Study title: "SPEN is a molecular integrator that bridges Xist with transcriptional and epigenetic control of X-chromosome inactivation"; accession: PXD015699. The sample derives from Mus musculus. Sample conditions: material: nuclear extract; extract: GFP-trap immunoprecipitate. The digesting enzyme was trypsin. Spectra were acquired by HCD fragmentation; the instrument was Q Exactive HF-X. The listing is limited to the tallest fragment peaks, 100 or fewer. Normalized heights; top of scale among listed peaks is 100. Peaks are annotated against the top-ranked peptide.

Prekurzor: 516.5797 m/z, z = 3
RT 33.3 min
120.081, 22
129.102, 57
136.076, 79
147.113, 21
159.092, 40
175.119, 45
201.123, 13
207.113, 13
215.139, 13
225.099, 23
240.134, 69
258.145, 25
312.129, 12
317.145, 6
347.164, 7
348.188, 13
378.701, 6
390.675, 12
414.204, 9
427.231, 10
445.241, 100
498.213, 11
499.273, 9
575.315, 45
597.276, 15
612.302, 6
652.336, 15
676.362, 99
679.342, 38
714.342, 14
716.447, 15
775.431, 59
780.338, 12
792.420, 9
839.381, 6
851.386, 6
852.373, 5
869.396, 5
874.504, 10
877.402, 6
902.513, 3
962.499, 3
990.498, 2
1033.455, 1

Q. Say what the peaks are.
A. 129.102 = y1-18 | 136.076 = Imm-Y | 147.113 = y1 | 159.092 = Imm-W | 225.099 = b2 | 312.129 = b3 | 347.164 = b6-18^2 | 348.188 = y4 | 390.675 = b7-18^2 | 427.231 = y5-18 | 445.241 = y5 | 498.213 = b4 | 597.276 = b5 | 679.342 = y7 | 780.338 = b7-18 | 851.386 = b8-18 | 852.373 = b8-17 | 869.396 = b8

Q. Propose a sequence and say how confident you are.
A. SHSWVNSAYAPGGSK
Chance of being right: 99%

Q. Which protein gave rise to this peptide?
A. Dedicator of cytokinesis protein 6 (Dock6, Q8VDR9), residues 909 to 923 (shared; other genes: 1).